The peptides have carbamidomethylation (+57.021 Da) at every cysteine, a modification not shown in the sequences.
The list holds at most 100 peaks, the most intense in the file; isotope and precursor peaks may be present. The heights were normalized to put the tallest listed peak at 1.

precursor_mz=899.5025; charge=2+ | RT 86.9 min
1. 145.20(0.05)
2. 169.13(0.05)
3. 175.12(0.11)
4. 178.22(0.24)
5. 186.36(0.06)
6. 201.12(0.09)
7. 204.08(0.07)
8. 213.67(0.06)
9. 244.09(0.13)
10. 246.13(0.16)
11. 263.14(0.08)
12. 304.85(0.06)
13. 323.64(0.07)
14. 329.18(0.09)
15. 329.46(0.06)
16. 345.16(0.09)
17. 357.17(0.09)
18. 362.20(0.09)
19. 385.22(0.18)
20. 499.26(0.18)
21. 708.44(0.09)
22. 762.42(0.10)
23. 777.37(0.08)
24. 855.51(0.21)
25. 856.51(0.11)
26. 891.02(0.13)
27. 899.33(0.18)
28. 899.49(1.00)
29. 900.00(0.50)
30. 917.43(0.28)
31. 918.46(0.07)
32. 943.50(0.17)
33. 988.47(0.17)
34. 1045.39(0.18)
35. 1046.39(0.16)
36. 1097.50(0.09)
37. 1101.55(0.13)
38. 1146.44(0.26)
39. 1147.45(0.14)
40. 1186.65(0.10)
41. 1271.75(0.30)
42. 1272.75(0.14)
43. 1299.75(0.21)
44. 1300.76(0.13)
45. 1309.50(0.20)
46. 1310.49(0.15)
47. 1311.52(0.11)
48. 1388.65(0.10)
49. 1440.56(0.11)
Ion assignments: [(362.20, "y3"), (385.22, "b3"), (499.26, "y4"), (708.44, "b6"), (762.42, "b13++"), (855.51, "b7"), (856.51, "b7 iso1"), (943.50, "y8"), (1186.65, "b10"), (1271.75, "a11"), (1272.75, "a11 iso1"), (1299.75, "b11"), (1300.76, "b11 iso1")]
Interpretation: IRDPILFPSFIHSQK, 99%
Chemical formula: C85H132N22O21
Monoisotopic mass: 1796.9937 Da
Cleavages seen: 7 of 14
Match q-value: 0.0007
Protein: Catalase (CAT, P04040)
Taxon: Homo sapiens
Cleavage: one end was not made by the enzyme
Stretches of unproven order: I1-D3, P4-L6, P8-F10, Q14-K15

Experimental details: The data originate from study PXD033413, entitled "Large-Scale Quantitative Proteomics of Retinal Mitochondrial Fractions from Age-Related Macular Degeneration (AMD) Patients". Taxonomy: Homo sapiens. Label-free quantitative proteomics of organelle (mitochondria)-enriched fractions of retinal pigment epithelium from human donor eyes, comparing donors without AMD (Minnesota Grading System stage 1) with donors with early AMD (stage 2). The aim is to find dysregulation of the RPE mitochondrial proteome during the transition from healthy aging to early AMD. Sample details: material: retinal pigment epithelium, organelle-enriched fraction; clinical group: no AMD (Minnesota Grading System stage 1). Digest: trypsin. Instrument | Orbitrap Fusion Lumos.